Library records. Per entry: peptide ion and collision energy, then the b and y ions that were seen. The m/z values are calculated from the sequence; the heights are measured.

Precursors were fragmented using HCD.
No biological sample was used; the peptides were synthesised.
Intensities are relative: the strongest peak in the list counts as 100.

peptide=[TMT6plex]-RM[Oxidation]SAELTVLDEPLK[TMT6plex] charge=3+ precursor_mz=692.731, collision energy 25
[1133.62 1] (b8)
[943.57 3] (y6)
[830.48 6] (y5)
[745.89 17] (b11^2+)
[715.46 5] (y4)
[693.41 100] (y10^2+)
[681.37 11] (b10^2+)
[623.85 8] (b9^2+)
[586.41 13] (y3)
[567.31 6] (b8^2+)
[517.78 2] (b7^2+)
[489.36 1] (y2)
[376.28 3] (y1)
[293.71 5] (y3^2+)

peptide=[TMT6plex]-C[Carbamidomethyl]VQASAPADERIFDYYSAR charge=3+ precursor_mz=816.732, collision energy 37
[1129.55 15] (b9)
[1102.02 3] (b17^2+)
[1058.50 1] (b16^2+)
[1034.49 7] (y8)
[1030.00 5] (y18^2+)
[980.46 4] (y17^2+)
[976.97 4] (b15^2+)
[921.41 8] (y7)
[916.43 3] (y16^2+)
[895.44 29] (b14^2+)
[880.92 3] (y15^2+)
[846.43 19] (b6)
[837.93 2] (b13^2+)
[837.40 2] (y14^2+)
[775.40 16] (b5)
[774.34 5] (y6)
[707.85 5] (b11^2+)
[688.36 12] (b4)
[660.32 100] (y10^2+)
[659.31 48] (y5)
[617.33 17] (b3)
[595.80 13] (y9^2+)
[496.25 3] (y4)
[489.27 14] (b2)
[390.20 21] (b1)
[333.19 4] (y3)
[246.16 3] (y2)
[175.12 21] (y1)

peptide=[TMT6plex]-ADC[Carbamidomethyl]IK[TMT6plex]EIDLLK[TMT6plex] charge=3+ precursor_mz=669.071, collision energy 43
[1403.76 4] (b8)
[1175.65 4] (b6)
[1046.61 3] (b5)
[959.60 11] (y6)
[853.00 3] (y10^2+)
[830.55 14] (y5)
[815.47 7] (b10^2+)
[795.49 13] (y9^2+)
[758.93 13] (b9^2+)
[717.47 25] (y4)
[702.38 100] (b8^2+)
[689.35 19] (b4)
[658.93 7] (y7^2+)
[644.87 11] (b7^2+)
[602.44 59] (y3)
[588.33 37] (b6^2+)
[576.26 34] (b3)
[523.81 15] (b5^2+)
[489.36 32] (y2)
[416.23 72] (b2)
[376.28 71] (y1)
[301.21 21] (b1)

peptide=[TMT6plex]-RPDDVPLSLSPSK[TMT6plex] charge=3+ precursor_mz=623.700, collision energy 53
[812.45 3] (b5)
[713.38 25] (b4)
[647.39 5] (y4)
[598.35 10] (b3)
[560.36 14] (y3)
[511.80 1] (b7^2+)
[483.32 2] (b2)
[463.31 27] (y2)
[455.25 12] (b6^2+)
[406.73 7] (b5^2+)
[386.27 14] (b1)
[376.28 21] (y1)
[357.19 100] (b4^2+)
[299.68 64] (b3^2+)
[280.68 4] (y3^2+)
[193.64 5] (b1^2+)

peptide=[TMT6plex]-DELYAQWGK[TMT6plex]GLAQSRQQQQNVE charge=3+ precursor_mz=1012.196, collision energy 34
[1485.74 33] (y13)
[1394.73 11] (b20^2+)
[1315.63 44] (y11)
[1244.60 11] (y10)
[1224.63 11] (y19^2+)
[1209.65 22] (b17^2+)
[1143.10 22] (y18^2+)
[1135.56 11] (b7)
[1116.54 22] (y9)
[1107.58 22] (y17^2+)
[1043.55 33] (y16^2+)
[1003.54 33] (b14^2+)
[960.03 33] (b13^2+)
[950.51 67] (y15^2+)
[949.48 89] (b6)
[896.00 33] (b12^2+)
[860.48 56] (b11^2+)
[821.42 56] (b5)
[803.94 33] (b10^2+)
[775.42 56] (b9^2+)
[750.39 89] (b4)
[587.32 78] (b3)
[474.24 78] (b2)
[345.20 100] (b1)
[247.13 11] (y2)

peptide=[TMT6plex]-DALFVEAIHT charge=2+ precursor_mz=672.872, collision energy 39
[1088.62 7] (b8)
[975.53 60] (b7)
[904.50 78] (b6)
[775.46 51] (b5)
[676.39 100] (b4)
[529.32 62] (b3)
[441.25 2] (y4)
[416.23 27] (b2)
[370.21 3] (y3)
[345.20 18] (b1)
[257.12 66] (y2)

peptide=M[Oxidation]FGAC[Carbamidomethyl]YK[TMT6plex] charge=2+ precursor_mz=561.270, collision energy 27
[974.50 12] (y6)
[827.43 100] (y5)
[770.41 40] (y4)
[699.37 80] (y3)
[583.20 9] (b5)
[539.34 61] (y2)
[423.17 25] (b4)
[376.28 68] (y1)
[352.13 40] (b3)
[295.11 63] (b2)